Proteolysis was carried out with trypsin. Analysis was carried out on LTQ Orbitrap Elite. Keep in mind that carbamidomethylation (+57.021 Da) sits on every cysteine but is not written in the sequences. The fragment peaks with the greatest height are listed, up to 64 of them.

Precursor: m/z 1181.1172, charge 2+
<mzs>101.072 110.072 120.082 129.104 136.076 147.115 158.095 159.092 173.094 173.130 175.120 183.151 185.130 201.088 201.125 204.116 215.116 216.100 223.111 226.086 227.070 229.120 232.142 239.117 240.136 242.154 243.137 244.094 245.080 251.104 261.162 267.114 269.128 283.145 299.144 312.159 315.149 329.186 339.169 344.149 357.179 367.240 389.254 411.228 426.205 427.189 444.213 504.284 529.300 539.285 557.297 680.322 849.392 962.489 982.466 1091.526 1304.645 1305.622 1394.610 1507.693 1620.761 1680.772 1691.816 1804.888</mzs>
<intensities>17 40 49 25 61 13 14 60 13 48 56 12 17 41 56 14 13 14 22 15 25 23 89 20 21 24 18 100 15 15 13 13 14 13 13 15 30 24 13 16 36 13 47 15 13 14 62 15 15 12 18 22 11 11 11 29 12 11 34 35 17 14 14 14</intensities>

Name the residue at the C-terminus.
Threonine [T].

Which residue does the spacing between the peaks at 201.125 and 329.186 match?
The gap is 128.061, which matches glutamine (Q), residue mass 128.059.

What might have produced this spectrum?
1. SLQDIIAILGMDELSEEDRLT, 0.99

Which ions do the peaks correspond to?
101.072 → Imm-Q
173.130 → a2
201.125 → b2
312.159 → b3-NH3
329.186 → b3
357.179 → internal LQD
389.254 → y3
426.205 → b4-H2O
427.189 → b4-NH3
444.213 → b4
504.284 → y4
529.300 → a5
539.285 → b5-H2O
557.297 → b5
849.392 → y7
962.489 → y8
1091.526 → y9
1394.610 → y12
1507.693 → y13
1620.761 → y14
1691.816 → y15
1804.888 → y16

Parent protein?
ATP synthase subunit beta (CSKR_107118, A0A8T1MTZ3, Clonorchis sinensis), residues 427 to 447 (other genes whose proteins hold it: 1).

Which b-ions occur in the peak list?
b2, b3, b4 and b5.